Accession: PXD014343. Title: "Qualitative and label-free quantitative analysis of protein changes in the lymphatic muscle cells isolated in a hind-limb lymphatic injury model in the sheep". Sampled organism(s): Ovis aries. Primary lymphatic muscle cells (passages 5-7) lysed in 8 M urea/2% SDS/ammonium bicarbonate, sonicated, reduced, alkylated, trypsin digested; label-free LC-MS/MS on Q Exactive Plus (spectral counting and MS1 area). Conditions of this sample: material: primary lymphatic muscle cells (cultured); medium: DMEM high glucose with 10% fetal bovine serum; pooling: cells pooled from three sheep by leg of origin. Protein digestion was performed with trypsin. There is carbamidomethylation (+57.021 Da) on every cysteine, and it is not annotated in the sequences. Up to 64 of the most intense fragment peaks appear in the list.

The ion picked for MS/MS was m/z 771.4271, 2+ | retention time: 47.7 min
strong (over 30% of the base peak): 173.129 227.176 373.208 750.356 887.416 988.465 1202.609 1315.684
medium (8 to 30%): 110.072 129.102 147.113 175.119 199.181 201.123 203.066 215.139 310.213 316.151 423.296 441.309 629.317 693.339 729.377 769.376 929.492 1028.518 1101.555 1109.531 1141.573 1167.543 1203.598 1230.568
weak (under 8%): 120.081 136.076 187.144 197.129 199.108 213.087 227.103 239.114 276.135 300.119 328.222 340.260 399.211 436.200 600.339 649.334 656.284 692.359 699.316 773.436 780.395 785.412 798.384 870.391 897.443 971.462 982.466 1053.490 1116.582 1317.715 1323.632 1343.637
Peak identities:
- 175.119: y1 +R
- 436.200: y3 +CT
- 693.339: y6 +SAV
- 750.356: y7 +G
- 887.416: y8 +H
- 988.465: y9 +T
- 1101.555: y10 +L
- 1202.609: y11 +T
- 1315.684: y12 +L
- 227.176: b2 +LI
- 340.260: b3 +L
- 441.309: b4 +T
- 870.391: y8-NH3
- 649.334: y12-H2O(2+)
- 423.296: b4-H2O
- 199.181: a2
- 187.144: internal-LT-CO
- 197.129: internal-LT-H2O
- 215.139: internal-LT
- 239.114: internal-TH
- 310.213: internal-ILT-H2O
- 328.222: internal-ILT
- 110.072: Imm-H
Call: LILTLTHGSAVCTR
Conf.: near certain
Theoretical neutral mass: 1540.8395 Da | Matched intensity: 61% | Backbone bonds with an ion: 9 of 13 | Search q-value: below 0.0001 | Neutral mass: 1540.840 Da | Residues the ladder does not order: S9-V11, C12-T13